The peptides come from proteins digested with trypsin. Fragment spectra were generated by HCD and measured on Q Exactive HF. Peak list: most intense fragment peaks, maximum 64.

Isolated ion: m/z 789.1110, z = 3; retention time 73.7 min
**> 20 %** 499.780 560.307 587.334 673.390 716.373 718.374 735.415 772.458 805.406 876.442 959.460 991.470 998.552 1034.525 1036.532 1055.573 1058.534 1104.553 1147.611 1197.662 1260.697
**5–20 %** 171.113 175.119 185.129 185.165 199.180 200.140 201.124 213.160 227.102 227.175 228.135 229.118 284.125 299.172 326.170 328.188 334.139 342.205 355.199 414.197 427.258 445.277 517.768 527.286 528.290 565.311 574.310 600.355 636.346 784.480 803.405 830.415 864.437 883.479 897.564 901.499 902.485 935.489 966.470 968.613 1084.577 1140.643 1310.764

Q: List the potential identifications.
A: MKLNIALLAGDGIGPEVIDQAVK (prob. 0.99)

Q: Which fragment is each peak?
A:
mz,ion
228.135,GIG internal
284.125,GPE internal
299.172,NIA internal
326.170,PEV internal
328.188,y6-H2O++
342.205,EVI internal
414.197,DQAV internal
445.277,y4
499.780,y9++
528.290,y10++
560.307,y5
600.355,b5
673.390,y6
772.458,y7
784.480,b7
883.479,y18++
897.564,b8
901.499,y8
998.552,y9
1055.573,y10
1140.643,b11
1197.662,b12
1310.764,b13
Apparently also in the isolation window: GITNLHVPSDIIIDASMPAMIR (3+), giving b2 171.113, y1 175.119, y5 587.334, b6 636.346, y6 718.374, b7 735.415, y7 805.406, y8 876.442, y9 991.470, b10 1034.525, y10 1104.553, b11 1147.611, b12 1260.697